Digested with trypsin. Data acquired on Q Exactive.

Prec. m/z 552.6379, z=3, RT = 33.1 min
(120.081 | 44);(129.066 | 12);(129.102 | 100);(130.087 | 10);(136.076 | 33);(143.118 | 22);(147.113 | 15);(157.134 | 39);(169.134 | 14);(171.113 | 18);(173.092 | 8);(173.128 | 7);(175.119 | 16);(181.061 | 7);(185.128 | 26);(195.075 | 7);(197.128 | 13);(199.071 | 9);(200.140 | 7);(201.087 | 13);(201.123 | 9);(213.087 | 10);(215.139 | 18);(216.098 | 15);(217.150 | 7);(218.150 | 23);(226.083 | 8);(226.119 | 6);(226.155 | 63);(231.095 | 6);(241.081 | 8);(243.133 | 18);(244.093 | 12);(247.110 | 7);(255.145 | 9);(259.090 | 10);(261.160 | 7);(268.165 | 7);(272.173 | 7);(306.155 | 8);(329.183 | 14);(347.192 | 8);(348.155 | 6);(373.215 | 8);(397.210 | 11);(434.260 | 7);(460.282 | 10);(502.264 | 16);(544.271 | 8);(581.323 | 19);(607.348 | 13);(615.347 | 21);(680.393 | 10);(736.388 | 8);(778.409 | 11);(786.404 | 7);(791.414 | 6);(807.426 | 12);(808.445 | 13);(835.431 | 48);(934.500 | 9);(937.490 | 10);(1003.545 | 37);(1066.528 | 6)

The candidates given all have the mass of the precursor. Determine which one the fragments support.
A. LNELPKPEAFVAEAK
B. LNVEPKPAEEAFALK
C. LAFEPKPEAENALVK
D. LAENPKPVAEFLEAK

D; LAENPKPVAEFLEAK.

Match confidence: secure
Assignments: 120.081 (imm. F), 129.102 (y1-H2O), 130.087 (y1-NH3), 147.113 (y1), 157.134 (a2), 185.128 (b2), 200.140 (y2-H2O), 201.123 (y2-NH3), 218.150 (y2), 268.165 (PVA internal), 329.183 (y3-H2O), 347.192 (y3), 348.155 (AEF internal), 397.210 (PVAE internal), 460.282 (y4), 607.348 (y5), 736.388 (y6), 807.426 (y7), 1003.545 (y9)